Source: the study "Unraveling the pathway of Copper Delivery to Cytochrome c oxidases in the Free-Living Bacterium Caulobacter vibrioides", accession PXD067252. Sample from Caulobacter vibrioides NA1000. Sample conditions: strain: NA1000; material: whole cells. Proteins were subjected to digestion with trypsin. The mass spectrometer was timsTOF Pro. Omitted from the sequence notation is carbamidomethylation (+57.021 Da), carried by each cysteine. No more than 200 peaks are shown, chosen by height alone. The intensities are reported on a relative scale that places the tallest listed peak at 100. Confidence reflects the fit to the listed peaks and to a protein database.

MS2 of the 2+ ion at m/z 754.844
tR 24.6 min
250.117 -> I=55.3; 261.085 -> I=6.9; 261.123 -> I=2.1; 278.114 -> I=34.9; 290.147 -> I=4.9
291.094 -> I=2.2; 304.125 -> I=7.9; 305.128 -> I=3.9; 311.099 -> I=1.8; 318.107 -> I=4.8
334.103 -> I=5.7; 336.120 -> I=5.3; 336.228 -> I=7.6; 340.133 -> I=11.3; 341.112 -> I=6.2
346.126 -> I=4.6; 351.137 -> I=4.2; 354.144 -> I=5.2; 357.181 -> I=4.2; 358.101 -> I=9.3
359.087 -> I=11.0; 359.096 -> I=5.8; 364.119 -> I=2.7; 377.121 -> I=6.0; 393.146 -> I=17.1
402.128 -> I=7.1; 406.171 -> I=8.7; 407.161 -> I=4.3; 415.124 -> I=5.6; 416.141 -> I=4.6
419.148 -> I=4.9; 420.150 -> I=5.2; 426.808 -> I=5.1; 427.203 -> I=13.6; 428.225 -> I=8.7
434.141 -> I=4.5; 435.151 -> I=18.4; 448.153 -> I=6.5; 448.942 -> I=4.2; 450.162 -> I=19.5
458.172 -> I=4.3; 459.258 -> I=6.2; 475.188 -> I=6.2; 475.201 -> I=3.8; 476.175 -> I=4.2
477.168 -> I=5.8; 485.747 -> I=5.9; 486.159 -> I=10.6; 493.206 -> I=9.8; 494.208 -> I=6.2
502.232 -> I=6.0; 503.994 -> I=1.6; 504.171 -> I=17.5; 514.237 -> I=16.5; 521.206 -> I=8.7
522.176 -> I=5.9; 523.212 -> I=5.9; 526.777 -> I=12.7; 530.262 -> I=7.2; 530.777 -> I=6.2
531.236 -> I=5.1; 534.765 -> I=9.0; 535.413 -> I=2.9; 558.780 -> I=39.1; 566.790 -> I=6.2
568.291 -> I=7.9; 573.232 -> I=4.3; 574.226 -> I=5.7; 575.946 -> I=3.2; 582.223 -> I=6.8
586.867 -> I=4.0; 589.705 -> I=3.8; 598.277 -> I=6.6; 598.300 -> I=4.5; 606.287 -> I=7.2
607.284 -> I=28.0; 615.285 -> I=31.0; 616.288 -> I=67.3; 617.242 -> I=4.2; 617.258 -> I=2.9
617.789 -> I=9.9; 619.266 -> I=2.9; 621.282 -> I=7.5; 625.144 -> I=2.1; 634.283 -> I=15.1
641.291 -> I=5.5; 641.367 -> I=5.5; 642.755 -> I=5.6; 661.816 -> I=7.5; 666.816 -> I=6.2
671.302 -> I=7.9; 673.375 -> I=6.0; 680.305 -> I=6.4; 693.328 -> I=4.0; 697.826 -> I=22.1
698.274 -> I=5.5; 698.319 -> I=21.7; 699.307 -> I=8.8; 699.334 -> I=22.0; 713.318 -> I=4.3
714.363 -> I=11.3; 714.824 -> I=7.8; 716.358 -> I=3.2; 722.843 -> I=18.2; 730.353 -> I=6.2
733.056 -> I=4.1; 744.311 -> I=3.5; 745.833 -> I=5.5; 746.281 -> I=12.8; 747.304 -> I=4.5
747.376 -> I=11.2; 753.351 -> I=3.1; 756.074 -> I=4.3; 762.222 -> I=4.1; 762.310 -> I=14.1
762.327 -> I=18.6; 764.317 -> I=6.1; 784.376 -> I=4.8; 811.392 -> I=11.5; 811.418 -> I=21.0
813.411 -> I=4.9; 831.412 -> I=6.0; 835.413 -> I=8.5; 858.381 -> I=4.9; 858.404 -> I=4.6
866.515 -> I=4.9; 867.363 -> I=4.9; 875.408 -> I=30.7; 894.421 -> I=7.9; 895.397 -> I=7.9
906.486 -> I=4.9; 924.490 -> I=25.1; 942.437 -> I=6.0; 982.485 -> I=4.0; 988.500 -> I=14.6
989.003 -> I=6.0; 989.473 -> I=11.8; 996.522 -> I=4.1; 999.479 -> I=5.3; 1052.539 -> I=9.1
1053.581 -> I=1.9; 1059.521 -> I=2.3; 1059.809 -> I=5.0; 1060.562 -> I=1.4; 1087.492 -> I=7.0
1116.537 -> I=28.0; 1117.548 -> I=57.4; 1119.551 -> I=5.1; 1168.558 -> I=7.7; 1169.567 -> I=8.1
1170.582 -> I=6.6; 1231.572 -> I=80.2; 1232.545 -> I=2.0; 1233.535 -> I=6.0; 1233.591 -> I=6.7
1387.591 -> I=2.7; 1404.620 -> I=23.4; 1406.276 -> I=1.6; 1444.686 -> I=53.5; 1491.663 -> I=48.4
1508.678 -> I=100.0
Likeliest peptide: NYDGALLM[Oxidation]TSHDR - secure, 99%
Molecular formula: C62H97N19O23S
Explained intensity: 48%
Cleavages seen: 11 of 12
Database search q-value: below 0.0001
From protein: Probable ATP-binding protein YbiT (CCNA_01050, A0A0H3C5C8)
Residues: 206-218
Measured neutral mass: 1507.673 Da
Stretches of unproven order: D12-R13
Fragment ions: y2 at 290.147 | y3 at 427.203 | y4 at 514.237 | y5 at 615.285 | y6 at 762.327 | y7 at 875.408 | y8 at 988.500 | y9 at 1059.521 | y9++ at 530.262 | y10 at 1116.537 | y10++ at 558.780 | y11 at 1231.572 | y11++ at 616.288 | y12++ at 697.826 | b2 at 278.114 | b3 at 393.146 | b4 at 450.162 | b5 at 521.206 | b6 at 634.283 | b7 at 747.376 | b8 at 894.421 | y6-CH4SO at 698.319 | y6-H2O at 744.311 | y7-NH3 at 858.381 | y8-CH4SO at 924.490 | y8-H2O++ at 485.747 | y10-CH4SO++ at 526.777 | y11-H2O++ at 607.284 | b2-NH3 at 261.085 | b5-NH3 at 504.171 | b6-NH3 at 617.258 | b7-NH3 at 730.353 | a2 at 250.117 | a5 at 493.206 | a6 at 606.287 | p-CH4SO++ at 722.843 | p-H2O++ at 745.833 | p at 1508.678 | int YDG at 336.120 | a5 iso1 at 494.208